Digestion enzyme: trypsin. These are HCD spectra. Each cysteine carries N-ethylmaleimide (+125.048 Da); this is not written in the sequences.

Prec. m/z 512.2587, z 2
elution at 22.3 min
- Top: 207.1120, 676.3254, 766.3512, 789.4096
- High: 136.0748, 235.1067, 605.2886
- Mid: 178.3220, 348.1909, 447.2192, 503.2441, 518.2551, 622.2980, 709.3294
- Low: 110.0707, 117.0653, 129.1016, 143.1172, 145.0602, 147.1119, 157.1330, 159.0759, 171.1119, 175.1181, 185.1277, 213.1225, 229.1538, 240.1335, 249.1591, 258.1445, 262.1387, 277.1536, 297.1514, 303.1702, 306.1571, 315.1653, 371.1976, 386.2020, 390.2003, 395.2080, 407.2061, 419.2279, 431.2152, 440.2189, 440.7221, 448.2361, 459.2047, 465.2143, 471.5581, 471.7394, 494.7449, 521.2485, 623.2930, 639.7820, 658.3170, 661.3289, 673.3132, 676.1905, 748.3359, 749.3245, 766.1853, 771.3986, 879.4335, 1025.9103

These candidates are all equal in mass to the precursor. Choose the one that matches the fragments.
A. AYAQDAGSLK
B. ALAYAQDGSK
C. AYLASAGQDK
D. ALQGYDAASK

Final answer: C, AYLASAGQDK.

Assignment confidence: very high
Fragment annotation: y1-H2O+ (129.1016), imm. Y (136.0748), y1+ (147.1119), internal-LA-CO (157.1330), internal-AS (159.0759), internal-LA (185.1277), a2+ (207.1120), b2+ (235.1067), internal-YL-CO (249.1591), y2+ (262.1387), internal-YL (277.1536), b3+ (348.1909), y8-H2O++ (386.2020), y3+ (390.2003), y8++ (395.2080), b4+ (419.2279), y4+ (447.2192), y5+ (518.2551), y6+ (605.2886), y7-H2O+ (658.3170), y7+ (676.3254), y8-H2O+ (771.3986), y8+ (789.4096)
Likely interfering peptide: SGLGSTNTMR (2+), giving b2+ (145.0602), y1+ (175.1181), b3+ (258.1445), y2+ (306.1571), b4+ (315.1653), y3+ (407.2061), b6+ (503.2441), y4+ (521.2485), y5+ (622.2980), y6+ (709.3294), y7+ (766.3512), y8+ (879.4335)